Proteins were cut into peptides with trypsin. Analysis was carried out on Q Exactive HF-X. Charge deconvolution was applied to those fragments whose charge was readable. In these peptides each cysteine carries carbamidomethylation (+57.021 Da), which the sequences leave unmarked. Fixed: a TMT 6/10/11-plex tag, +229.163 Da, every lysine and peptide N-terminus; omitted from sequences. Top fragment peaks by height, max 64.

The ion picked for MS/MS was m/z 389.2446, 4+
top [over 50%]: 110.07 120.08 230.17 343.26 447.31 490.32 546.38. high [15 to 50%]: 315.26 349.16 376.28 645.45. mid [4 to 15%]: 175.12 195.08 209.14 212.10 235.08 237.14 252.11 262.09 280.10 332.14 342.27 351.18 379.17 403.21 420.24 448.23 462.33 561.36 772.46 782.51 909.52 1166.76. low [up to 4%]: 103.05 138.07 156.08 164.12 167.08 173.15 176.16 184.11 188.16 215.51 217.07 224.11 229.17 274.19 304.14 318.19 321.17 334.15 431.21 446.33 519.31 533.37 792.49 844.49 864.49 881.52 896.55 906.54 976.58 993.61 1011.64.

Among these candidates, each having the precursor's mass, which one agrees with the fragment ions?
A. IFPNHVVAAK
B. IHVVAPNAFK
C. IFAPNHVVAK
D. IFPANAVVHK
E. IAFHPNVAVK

Chosen: C (IFAPNHVVAK).

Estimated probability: 99%
Ions assigned:
ion	m/z
y1	376.28
y2	447.31
y3	546.38
y4	645.45
y5	782.51
y6	896.55
y7	993.61
b1	343.26
b2	490.32
b3	561.36
b5	772.46
b6	909.52
y7-17	976.58
a1	315.26
a2	462.33
a3	533.37
a6	881.52
internal PN-28	184.11
internal HV-28	209.14
internal PN	212.10
internal NH-28	224.11
internal HV	237.14
internal NH	252.11
internal PNH	349.16
internal NHV	351.18
internal PNHV	448.23
imm. H	110.07
imm. F	120.08
whole tag	230.17